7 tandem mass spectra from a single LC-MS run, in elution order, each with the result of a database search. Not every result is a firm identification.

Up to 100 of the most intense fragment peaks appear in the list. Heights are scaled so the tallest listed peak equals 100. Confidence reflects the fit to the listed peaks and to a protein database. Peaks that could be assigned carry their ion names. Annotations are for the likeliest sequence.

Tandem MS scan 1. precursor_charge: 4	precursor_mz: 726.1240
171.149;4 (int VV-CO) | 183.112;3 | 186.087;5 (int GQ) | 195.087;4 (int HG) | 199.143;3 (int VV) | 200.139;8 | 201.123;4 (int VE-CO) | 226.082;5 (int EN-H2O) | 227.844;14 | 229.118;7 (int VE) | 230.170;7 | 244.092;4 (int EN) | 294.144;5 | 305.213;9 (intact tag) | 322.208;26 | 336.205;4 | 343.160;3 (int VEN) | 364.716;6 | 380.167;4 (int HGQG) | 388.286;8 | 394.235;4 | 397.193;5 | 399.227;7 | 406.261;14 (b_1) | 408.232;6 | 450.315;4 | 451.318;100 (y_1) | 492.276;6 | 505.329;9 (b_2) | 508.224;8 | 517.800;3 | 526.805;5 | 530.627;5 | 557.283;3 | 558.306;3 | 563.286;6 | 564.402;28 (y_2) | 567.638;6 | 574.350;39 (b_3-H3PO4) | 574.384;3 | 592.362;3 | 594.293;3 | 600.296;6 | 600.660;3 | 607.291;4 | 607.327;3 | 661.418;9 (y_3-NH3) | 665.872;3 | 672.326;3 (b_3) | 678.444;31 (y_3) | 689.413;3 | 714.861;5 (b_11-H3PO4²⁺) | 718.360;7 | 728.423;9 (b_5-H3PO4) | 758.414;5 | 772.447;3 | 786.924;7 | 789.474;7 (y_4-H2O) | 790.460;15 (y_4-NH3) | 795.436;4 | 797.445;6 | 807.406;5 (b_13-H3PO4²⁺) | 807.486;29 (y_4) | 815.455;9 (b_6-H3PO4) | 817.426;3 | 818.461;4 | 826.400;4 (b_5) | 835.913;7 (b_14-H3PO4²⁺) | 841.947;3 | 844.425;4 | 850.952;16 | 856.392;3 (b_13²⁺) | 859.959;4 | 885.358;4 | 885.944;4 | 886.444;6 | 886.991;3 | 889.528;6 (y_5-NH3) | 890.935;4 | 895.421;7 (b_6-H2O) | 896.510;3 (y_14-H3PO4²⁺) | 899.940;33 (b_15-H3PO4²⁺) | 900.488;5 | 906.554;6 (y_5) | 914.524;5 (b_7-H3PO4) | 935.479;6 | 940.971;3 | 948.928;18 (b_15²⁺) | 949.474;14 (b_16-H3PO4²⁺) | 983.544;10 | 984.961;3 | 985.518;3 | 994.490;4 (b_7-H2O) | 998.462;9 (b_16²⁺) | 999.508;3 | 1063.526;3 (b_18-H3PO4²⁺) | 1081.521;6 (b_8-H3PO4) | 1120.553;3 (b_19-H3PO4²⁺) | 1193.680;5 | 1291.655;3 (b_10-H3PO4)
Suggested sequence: (+304.21)-TVS(+79.97)PGSVS(+79.97)PIHGQGQVVENLK(+304.21) (confidence 99%)
Mods: a TMTpro tag on the N-terminus, phosphorylation on S3, phosphorylation on S8 and a TMTpro tag on K21
Bonds covered: 11 of 20
From protein: Intersectin-2 (ITSN2, Q9NZM3)
Taxon: Homo sapiens

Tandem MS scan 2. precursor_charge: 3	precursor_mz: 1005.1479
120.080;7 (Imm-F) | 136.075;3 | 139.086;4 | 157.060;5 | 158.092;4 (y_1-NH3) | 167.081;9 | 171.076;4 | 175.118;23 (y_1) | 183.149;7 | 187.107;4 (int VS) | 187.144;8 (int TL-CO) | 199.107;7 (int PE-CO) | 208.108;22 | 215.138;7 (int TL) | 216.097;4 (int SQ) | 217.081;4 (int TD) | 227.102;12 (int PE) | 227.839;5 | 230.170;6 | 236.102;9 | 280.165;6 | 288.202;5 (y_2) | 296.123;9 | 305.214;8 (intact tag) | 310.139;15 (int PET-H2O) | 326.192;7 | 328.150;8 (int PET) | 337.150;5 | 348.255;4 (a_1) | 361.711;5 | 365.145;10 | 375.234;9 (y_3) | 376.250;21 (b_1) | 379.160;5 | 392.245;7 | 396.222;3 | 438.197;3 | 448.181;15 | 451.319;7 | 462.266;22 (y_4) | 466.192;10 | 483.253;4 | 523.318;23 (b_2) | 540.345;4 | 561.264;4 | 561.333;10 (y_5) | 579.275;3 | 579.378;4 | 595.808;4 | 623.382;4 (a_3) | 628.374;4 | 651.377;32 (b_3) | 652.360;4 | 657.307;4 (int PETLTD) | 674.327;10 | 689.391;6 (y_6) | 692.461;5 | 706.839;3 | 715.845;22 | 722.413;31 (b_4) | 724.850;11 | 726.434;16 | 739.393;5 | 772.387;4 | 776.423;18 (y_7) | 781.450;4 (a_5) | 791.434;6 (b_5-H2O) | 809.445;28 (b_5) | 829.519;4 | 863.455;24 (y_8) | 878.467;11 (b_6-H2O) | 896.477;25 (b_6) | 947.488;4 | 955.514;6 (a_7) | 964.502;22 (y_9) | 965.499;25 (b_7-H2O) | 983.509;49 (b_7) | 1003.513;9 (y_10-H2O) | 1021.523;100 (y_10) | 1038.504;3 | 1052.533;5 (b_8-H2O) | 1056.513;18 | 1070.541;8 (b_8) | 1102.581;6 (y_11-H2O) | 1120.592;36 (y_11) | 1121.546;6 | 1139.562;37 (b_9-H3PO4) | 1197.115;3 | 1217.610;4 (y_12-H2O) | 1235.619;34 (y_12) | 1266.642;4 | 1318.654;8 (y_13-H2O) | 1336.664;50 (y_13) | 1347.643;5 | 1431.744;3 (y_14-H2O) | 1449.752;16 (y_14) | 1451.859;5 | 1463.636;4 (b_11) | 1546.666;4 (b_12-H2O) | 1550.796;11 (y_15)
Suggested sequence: (+304.21)-AFQASSSSS(+79.97)PETLTDVGTSSQVSSLR (confidence 98%)
Mods: a TMTpro tag on the N-terminus and phosphorylation on S9
Bonds covered: 23 of 25
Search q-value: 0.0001
From protein: Protein FAM221A (FAM221A, A4D161)
Taxon: Homo sapiens

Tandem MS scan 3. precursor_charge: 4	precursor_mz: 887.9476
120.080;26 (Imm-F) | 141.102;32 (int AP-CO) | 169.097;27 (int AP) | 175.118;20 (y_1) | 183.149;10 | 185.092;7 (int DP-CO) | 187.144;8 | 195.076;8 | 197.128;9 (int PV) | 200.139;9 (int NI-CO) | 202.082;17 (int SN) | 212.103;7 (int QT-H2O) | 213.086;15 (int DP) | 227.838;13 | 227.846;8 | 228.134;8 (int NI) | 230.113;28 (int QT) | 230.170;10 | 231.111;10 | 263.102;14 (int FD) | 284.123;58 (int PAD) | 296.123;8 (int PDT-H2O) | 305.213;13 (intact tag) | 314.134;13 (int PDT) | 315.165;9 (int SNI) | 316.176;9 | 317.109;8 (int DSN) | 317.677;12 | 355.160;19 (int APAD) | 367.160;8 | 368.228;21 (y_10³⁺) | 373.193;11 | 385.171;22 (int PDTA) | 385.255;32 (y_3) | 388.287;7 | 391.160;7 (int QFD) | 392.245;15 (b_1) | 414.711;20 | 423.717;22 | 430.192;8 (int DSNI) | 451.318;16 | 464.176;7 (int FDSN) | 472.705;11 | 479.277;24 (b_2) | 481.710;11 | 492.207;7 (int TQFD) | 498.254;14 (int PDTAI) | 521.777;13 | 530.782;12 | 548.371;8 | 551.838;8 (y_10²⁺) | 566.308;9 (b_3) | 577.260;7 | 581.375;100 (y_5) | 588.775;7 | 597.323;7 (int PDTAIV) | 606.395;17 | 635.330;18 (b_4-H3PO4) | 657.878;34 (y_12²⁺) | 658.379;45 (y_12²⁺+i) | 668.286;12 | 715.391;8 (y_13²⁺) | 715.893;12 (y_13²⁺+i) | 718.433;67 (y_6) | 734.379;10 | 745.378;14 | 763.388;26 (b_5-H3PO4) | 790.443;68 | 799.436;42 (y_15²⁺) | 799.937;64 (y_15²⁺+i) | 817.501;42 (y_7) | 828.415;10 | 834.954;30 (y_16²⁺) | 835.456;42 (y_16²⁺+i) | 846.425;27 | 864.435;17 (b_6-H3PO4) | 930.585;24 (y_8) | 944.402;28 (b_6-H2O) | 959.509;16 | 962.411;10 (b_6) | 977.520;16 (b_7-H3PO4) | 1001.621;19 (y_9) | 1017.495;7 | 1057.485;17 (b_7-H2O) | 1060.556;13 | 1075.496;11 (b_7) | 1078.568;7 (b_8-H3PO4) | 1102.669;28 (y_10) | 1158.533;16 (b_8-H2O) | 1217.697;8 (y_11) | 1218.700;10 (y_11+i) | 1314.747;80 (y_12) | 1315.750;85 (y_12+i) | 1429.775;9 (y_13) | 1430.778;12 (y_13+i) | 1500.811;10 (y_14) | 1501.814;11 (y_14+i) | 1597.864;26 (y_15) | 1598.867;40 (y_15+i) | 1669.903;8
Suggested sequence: (+304.21)-SSSS(+79.97)QTLTQFDSNIAPADPDTAIVHPVPIR (confidence 90%) / (+304.21)-SSS(+79.97)SQTLTQFDSNIAPADPDTAIVHPVPIR (confidence 10%)
Mods: a TMTpro tag on the N-terminus and phosphorylation on S4
Bonds covered: 19 of 29
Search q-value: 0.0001
From protein: RalBP1-associated Eps domain-containing protein 1 (REPS1, Q96D71)
Taxon: Homo sapiens

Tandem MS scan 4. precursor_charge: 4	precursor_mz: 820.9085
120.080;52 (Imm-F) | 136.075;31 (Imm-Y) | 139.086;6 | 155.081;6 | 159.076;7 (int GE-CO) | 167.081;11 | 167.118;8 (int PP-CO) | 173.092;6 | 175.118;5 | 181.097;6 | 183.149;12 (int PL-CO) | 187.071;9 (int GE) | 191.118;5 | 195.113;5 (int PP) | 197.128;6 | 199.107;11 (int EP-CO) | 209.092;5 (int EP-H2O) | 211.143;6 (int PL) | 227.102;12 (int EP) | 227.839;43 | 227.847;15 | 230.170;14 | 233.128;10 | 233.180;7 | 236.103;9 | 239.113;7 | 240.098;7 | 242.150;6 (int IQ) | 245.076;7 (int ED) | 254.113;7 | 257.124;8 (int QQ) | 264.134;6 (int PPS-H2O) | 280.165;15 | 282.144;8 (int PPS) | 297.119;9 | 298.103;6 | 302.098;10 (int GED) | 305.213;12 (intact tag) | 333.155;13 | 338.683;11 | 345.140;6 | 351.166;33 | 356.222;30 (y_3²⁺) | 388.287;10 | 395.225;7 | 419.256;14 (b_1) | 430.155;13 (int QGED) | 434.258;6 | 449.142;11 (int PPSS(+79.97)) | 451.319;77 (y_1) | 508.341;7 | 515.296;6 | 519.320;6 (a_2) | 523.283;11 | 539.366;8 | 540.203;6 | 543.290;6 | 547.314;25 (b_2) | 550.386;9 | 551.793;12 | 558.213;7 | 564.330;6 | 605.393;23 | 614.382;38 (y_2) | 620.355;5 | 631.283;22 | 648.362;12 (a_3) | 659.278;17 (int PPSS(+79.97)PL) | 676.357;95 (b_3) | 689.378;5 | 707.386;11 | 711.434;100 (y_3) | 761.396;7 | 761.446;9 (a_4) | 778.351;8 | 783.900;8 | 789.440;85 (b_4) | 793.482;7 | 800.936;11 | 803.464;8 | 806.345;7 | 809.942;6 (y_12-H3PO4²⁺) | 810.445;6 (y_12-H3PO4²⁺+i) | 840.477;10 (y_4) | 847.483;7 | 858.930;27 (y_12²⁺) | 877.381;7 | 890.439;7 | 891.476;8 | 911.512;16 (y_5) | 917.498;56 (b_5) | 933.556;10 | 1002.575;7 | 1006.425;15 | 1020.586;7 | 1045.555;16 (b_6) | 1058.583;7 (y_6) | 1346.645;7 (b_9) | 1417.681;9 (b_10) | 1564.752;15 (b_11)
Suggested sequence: (+304.21)-NQEIQQGEDAFPPSS(+79.97)PLFAEPYK(+304.21) (confidence 80%) / (+304.21)-NQEIQQGEDAFPPS(+79.97)SPLFAEPYK(+304.21) (confidence 20%)
From protein: AF4/FMR2 family member 4 (AFF4, Q9UHB7)
Taxon: Homo sapiens

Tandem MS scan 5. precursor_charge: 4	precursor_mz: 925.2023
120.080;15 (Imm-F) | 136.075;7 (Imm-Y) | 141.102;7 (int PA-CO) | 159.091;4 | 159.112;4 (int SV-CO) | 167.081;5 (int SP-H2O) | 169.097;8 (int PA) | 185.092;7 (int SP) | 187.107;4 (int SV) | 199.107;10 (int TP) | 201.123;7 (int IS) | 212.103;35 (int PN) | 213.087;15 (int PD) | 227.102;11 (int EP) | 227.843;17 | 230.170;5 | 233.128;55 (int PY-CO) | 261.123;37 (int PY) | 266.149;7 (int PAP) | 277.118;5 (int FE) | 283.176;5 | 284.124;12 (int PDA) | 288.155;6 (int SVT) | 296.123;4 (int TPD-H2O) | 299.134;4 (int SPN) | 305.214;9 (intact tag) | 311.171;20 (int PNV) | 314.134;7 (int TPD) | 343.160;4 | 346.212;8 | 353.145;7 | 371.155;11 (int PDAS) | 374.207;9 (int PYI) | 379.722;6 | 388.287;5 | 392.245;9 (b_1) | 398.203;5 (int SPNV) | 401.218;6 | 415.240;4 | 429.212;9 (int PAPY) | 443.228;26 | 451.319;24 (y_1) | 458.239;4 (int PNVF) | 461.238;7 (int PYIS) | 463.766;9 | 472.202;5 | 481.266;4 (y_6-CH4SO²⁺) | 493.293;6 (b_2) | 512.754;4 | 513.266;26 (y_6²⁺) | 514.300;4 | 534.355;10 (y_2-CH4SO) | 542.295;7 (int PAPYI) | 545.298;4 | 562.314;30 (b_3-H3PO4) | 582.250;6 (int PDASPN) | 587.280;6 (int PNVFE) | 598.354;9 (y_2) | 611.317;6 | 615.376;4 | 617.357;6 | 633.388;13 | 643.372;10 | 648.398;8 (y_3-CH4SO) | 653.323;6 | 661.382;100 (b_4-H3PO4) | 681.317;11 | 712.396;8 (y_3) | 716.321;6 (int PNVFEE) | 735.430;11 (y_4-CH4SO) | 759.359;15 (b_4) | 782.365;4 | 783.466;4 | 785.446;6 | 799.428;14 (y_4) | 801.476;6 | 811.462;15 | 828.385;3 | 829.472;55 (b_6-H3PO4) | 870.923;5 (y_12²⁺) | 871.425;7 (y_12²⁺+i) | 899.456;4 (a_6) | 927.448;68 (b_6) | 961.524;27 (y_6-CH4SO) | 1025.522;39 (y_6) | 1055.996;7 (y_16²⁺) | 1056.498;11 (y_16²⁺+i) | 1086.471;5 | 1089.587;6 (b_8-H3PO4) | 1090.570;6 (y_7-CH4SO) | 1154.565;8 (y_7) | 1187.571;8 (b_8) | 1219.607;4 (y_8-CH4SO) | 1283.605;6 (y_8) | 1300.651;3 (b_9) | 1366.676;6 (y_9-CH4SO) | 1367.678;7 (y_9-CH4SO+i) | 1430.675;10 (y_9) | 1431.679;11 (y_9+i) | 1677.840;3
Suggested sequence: (+304.21)-STS(+79.97)VPAPYISVTPDASPNVFEEPESNM(+15.99)K(+304.21) (confidence 95%)
Mods: a TMTpro tag on the N-terminus, phosphorylation on S3, oxidation on M27 and a TMTpro tag on K28
Bonds covered: 16 of 27
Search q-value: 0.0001
From protein: E3 ubiquitin-protein ligase MYCBP2 (MYCBP2, O75592)
Taxon: Homo sapiens

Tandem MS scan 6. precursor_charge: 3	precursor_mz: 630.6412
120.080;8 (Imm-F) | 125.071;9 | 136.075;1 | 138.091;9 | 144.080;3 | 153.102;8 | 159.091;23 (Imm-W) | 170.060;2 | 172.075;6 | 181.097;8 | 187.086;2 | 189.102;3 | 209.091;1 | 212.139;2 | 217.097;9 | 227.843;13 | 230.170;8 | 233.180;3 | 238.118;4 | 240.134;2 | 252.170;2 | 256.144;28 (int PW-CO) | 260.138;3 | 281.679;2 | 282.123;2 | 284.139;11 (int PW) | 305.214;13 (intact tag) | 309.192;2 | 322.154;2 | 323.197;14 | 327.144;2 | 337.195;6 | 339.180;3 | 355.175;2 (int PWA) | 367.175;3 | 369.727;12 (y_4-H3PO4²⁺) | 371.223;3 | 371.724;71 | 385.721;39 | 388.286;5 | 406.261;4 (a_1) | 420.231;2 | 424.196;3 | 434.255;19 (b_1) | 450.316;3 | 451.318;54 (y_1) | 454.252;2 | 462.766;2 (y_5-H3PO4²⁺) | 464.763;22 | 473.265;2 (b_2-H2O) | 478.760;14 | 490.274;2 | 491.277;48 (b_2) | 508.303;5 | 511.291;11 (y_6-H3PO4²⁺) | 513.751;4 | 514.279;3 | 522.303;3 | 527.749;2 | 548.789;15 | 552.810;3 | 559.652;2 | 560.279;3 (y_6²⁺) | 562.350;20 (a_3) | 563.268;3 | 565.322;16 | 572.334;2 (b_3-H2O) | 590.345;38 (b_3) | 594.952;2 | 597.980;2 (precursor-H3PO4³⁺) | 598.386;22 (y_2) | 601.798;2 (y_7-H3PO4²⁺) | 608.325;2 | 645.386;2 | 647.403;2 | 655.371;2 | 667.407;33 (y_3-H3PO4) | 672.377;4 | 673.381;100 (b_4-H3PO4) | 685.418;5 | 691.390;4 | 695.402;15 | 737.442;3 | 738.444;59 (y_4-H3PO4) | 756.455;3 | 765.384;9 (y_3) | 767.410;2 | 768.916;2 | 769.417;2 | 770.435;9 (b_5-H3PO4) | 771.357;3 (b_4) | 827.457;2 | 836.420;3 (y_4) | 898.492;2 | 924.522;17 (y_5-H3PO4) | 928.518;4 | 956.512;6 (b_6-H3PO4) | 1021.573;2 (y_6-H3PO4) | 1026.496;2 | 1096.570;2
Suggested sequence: (+304.21)-EGVT(+79.97)PWAS(+79.97)FK(+304.21) (confidence 99%)
Mods: a TMTpro tag on the N-terminus, phosphorylation on T4, phosphorylation on S8 and a TMTpro tag on K10
Bonds covered: 8 of 9
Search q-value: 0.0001
From protein: A-kinase anchor protein 12 (AKAP12, Q02952)
Taxon: Homo sapiens

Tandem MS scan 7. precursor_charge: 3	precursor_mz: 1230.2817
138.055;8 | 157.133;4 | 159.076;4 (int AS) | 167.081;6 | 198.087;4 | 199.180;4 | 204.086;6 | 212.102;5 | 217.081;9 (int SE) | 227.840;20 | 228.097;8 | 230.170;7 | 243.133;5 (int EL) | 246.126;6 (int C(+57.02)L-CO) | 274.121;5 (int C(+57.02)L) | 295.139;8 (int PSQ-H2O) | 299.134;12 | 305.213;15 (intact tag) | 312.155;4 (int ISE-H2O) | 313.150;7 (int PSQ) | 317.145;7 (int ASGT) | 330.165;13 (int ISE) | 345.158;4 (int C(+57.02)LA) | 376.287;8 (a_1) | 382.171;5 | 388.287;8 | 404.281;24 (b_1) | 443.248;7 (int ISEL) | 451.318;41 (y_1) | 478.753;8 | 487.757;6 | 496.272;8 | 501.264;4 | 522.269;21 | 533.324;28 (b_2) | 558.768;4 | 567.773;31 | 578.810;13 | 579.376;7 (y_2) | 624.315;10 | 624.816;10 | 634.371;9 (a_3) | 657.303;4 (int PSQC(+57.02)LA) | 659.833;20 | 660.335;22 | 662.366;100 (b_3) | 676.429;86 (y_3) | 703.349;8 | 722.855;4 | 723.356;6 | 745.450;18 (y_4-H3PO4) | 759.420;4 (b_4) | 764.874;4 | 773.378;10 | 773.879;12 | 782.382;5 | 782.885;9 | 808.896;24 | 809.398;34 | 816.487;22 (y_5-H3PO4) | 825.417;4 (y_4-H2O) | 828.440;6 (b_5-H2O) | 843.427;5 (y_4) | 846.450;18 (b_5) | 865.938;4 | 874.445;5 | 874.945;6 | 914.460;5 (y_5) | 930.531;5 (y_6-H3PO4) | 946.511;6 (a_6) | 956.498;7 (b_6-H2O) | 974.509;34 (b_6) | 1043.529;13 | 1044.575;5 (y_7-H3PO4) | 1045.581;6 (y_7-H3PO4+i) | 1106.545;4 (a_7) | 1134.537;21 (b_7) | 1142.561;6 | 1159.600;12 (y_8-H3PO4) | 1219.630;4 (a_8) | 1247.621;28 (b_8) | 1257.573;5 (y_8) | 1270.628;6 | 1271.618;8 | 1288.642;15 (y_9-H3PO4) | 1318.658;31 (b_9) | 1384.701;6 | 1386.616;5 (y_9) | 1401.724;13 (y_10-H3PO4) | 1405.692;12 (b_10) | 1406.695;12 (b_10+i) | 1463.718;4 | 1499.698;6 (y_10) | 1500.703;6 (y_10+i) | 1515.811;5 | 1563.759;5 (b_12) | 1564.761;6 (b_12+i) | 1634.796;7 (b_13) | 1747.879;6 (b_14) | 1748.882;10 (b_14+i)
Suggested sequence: (+304.21)-VEEPSQC(+57.02)LASGTAISELIIEDNNAS(+79.97)PQK(+304.21) (confidence 99%)
Mods: a TMTpro tag on the N-terminus, carbamidomethylation on C7, phosphorylation on S25 and a TMTpro tag on K28
Bonds covered: 21 of 27
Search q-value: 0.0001
From protein: Telomere-associated protein RIF1 (RIF1, Q5UIP0)
Taxon: Homo sapiens

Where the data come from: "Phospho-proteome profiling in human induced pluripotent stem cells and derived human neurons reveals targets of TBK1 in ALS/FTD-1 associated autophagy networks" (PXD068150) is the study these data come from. The analysed material came from Homo sapiens. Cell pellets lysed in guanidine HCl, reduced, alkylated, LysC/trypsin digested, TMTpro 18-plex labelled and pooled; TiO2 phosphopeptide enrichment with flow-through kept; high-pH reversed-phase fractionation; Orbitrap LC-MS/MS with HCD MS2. Conditions of this sample: method: TMTpro 18-plex, Orbitrap HCD MS2. Digestion enzyme: trypsin. The peptide ions were fragmented by HCD.